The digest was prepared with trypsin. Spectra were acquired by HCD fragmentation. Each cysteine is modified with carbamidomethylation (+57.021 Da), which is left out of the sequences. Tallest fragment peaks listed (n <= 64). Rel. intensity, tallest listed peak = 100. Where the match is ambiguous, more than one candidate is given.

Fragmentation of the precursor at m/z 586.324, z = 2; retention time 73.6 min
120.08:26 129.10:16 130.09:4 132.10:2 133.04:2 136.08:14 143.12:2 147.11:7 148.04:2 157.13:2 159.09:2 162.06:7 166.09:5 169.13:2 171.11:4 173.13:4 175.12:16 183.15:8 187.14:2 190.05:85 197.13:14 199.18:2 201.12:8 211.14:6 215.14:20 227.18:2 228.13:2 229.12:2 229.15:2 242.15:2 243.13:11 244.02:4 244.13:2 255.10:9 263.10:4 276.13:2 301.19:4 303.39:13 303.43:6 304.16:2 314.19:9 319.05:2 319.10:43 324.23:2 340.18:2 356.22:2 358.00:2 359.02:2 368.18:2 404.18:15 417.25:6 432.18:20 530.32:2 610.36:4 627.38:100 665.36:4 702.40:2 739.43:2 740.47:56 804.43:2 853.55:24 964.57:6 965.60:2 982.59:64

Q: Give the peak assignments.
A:
y1 +R: 175.12
y2 +E: 304.16
y3 +L: 417.25
y5 +PI: 627.38
y5++: 314.19
y6 +L: 740.47
y7 +I: 853.55
y8 +E: 982.59
b1 +[+42.0106]-M[+15.9949]: 190.05
b2 +E: 319.10
b3 +I: 432.18
y5-NH3: 610.36
y8-H2O: 964.57
b2-CH4SO: 255.10
b3-CH4SO: 368.18
a1: 162.06
a3: 404.18
internal LP-CO: 183.15
internal IL-CO: 199.18
internal LP: 211.14
internal EI-CO: 215.14
internal IL: 227.18
internal EI: 243.13
internal ILP: 324.23
internal EIL: 356.22

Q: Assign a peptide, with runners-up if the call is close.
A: [+42.0106]-M[+15.9949]EILPILER
Posterior probability: 0.99

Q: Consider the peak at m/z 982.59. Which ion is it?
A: Ion: y8. m/z: 982.59. Corresponds to the last 8 residues (EILPILER), charge 1+.

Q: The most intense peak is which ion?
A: That peak, m/z 627.38, is y5: the last 5 residues (PILER), charge 1+.